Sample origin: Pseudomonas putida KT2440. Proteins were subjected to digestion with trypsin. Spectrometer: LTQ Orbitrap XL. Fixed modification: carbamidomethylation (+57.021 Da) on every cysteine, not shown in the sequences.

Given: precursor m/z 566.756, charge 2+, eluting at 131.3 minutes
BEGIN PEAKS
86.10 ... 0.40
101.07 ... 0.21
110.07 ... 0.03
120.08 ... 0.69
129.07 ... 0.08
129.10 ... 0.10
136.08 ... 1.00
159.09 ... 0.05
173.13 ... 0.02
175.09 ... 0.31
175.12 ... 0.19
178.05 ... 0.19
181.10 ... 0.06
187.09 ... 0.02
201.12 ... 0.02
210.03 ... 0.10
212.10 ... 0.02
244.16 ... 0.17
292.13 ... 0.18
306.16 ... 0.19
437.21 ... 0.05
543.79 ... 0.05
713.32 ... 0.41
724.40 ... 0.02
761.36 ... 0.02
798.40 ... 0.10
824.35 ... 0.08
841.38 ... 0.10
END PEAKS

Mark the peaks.
175.12 is y1 +R, 437.21 is y3 +FD, 713.32 is y5 +FE, 841.38 is y6 +Q, 129.07 is b2 +GA, 292.13 is b3 +Y, 824.35 is y6-NH3, 101.07 is a2, 120.08 is Imm-F, 136.08 is Imm-Y

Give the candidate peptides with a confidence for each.
GAYQFEFDR - firm

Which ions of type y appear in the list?
y1, y3, y5 and y6.

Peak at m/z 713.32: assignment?
The peak at m/z 713.32 is y5: the last 5 residues (FEFDR), charge 1+.

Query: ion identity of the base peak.
The peak at m/z 136.08 is the ion Imm-Y, which here means the immonium ion of tyrosine.

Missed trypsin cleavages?
It has none.